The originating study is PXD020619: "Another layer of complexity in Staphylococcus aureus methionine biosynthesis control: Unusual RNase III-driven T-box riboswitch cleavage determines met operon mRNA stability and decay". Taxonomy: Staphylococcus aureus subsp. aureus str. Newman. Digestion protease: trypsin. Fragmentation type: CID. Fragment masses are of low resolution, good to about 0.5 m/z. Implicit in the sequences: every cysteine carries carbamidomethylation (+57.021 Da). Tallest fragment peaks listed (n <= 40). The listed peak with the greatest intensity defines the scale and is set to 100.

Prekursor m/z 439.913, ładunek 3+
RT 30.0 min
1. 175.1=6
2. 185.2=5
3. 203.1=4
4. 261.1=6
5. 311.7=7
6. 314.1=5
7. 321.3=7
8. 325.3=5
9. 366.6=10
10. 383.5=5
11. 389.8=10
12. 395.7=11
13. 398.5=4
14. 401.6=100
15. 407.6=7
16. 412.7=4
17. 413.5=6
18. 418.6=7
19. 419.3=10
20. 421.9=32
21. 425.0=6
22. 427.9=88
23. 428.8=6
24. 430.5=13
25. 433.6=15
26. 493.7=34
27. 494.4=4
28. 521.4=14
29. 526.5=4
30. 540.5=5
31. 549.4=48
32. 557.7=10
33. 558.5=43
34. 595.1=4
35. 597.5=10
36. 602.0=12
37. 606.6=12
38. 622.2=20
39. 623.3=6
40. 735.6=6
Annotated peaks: 321.3 (y2); 521.4 (y4); 622.2 (y5); 311.7 (y5++); 735.6 (y6); 493.7 (y8++); 558.5 (y9++); 602.0 (y10++); 401.6 (y10+++); 203.1 (b2); 549.4 (y9-H2O++); 314.1 (b3-H2O); 175.1 (a2); 623.3 (y5 iso1)
Sequence: DSEDK(+8)LTSIK(+8)R(+10)
Confidence: 0.99
Modifications: a heavy SILAC label on K5, a heavy SILAC label on K10 and a heavy SILAC label on R11
Molecular formula: C35[13C]18H94N8[15N]8O21
Calculated monoisotopic mass: 1316.7146 Da
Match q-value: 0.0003
Protein's organism: Staphylococcus aureus
Observed mass: 1316.717 Da
Stretches of unproven order: D4-K5, S8-I9, K10-R11